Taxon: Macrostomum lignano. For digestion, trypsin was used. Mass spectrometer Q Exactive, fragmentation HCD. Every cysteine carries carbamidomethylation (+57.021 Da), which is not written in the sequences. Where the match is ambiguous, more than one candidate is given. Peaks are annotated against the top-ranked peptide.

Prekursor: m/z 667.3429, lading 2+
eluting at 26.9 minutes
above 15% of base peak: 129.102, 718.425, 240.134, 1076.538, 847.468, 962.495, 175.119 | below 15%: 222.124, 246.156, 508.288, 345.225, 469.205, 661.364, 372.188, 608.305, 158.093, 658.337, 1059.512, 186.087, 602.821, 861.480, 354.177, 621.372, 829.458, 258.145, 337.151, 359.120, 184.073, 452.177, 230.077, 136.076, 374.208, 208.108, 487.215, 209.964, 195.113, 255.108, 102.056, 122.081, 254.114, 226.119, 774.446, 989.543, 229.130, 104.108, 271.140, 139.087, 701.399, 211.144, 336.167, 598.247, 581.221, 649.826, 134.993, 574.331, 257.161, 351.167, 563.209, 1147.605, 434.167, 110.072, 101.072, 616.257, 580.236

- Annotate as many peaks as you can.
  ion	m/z
a1	102.056
imm Y	136.076
y1-NH3	158.093
y1	175.119
internal PL	211.144
y2-NH3	229.130
internal ND	230.077
b2-H2O	240.134
y2	246.156
b2	258.145
y3	345.225
b3-H2O	354.177
internal NDE	359.120
b3	372.188
internal PLY	374.208
b4-H2O	469.205
b4	487.215
y4	508.288
b5-H2O	598.247
y10^2+	602.821
b5	616.257
y5	621.372
precursor-H2O^2+	658.337
y6-NH3	701.399
y6	718.425
y7-H2O	829.458
y7	847.468
y8	962.495
y9-NH3	1059.512
y9	1076.538

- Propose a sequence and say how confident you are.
  EKNDEPLYVAR
Reliability: near certain, 99%
Competing matches: none in contention

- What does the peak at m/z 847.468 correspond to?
  The ion y7 gives the peak at m/z 847.468; it corresponds to the last 7 residues (EPLYVAR), charge 1+.

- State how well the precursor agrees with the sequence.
  Calc. m/z 667.3410, error +2.9 ppm.

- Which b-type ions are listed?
  b2, b3, b4 and b5.